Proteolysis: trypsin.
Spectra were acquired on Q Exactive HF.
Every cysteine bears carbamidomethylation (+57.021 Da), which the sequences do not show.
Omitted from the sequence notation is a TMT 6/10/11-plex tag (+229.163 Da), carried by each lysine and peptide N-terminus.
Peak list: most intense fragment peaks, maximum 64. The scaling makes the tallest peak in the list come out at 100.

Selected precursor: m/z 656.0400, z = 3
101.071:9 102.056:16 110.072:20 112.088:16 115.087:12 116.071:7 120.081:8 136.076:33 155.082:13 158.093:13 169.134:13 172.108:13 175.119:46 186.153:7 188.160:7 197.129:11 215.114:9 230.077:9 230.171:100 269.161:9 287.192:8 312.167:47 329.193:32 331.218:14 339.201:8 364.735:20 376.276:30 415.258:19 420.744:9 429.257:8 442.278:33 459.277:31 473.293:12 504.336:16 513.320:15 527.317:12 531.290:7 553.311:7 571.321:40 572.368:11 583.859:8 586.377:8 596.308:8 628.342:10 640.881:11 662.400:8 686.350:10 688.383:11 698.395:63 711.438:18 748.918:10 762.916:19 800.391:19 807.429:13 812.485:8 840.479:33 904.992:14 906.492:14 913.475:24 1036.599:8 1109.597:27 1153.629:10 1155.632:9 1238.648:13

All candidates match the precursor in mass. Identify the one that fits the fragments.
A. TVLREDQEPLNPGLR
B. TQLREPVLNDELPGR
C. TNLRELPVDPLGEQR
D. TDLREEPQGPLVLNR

TQLREPVLNDELPGR, option B.

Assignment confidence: very high, 99%
Peak labels: y1 = 175.119, y3 = 329.193, y4 = 442.278, y5 = 571.321, y6 = 686.350, y7 = 800.391, y8 = 913.475, y10 = 1109.597, y11 = 1238.648, b1 = 331.218, b2 = 459.277, b4²⁺ = 364.735, b5²⁺ = 429.257, b7²⁺ = 527.317, b8²⁺ = 583.859, b9²⁺ = 640.881, b10²⁺ = 698.395, b11²⁺ = 762.916, y1-NH3 = 158.093, y2-NH3 = 215.114, y3-NH3 = 312.167, y5-H2O = 553.311, b4-NH3 = 711.438, b5-NH3 = 840.479, b5-NH3²⁺ = 420.744, b7-NH3 = 1036.599, internal-PG = 155.082, internal-PV-CO = 169.134, internal-PV = 197.129, internal-ND = 230.077, imm(Q) = 101.071, imm(E) = 102.056, imm(R-NH3) = 112.088, intact tag = 230.171